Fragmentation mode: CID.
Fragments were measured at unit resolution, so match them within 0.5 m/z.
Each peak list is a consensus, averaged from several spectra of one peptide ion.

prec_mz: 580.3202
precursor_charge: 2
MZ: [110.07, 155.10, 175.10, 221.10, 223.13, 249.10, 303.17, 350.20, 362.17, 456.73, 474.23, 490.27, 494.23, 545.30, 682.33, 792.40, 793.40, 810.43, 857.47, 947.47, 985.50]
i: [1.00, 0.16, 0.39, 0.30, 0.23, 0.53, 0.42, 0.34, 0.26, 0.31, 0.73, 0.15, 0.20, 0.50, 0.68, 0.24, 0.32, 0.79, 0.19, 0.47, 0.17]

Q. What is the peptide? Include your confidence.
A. IVHQHLEQR (99%)

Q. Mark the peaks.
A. 110.07 [H immonium] | 175.10 [y1] | 303.17 [y2] | 350.20 [b3] | 474.23 [y7^2+] | 545.30 [y4] | 682.33 [y5] | 792.40 [y6-18] | 793.40 [y6-17] | 810.43 [y6] | 857.47 [b7] | 947.47 [y7] | 985.50 [b8]

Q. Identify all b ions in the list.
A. b3, b7 and b8.

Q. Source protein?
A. Ermin (Ermn, Q5RJL0), residues 133 to 141.